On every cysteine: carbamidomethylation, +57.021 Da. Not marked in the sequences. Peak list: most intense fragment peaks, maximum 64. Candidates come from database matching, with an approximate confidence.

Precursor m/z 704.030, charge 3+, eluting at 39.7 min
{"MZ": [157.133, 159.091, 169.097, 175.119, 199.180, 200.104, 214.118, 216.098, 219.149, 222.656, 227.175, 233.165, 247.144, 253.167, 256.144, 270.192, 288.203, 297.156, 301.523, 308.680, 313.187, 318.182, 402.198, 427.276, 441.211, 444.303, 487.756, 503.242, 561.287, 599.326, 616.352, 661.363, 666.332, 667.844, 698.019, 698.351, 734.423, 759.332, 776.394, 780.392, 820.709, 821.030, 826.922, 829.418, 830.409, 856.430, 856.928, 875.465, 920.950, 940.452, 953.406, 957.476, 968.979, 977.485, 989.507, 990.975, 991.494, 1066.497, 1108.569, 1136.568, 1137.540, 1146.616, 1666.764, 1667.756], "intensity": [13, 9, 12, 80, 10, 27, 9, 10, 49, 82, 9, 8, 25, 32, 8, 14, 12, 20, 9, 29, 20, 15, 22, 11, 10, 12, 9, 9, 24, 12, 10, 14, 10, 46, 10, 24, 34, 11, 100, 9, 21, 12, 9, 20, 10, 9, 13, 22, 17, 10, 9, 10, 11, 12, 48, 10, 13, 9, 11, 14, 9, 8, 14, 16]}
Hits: {"IREYVDVNFQTEGDLRR": "99%"}
Molecular formula: C91H144N28O30; Calculated monoisotopic mass: 2109.0603 Da; Intensity explained: 58%; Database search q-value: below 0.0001; Protein: Small ribosomal subunit protein uS13 (rpsM, A0ABY6IA36); Protein positions: 56-72; Observed mass: 2109.068 Da
Assignments: 776.394 b6, 222.656 y3++, 175.119 y1, 989.507 b8, 667.844 y11++, 253.167 b2-NH3, 308.680 y5++, 698.351 precursor-NH3+++, 561.287 y9++, 875.465 b7, 829.418 y7-NH3, 920.950 y15++, 1667.756 b14 M+1, 270.192 b2, 1666.764 b14, 661.363 b5, 1136.568 b9, 856.928 y14++ M+1, 444.303 y3, 599.326 y5-NH3, 427.276 y3-NH3, 698.019 precursor-H2O+++, 666.332 y16+++, 957.476 y8-NH3, 616.352 y5, 856.430 y14++, 487.756 y8++, 214.118 internal VN

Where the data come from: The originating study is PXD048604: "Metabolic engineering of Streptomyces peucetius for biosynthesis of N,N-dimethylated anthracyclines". The sample was obtained from Streptomyces peucetius subsp. caesius. Enzymatic digestion was performed using trypsin. The mass spectrometer used was Q Exactive HF, with HCD as the fragmentation method.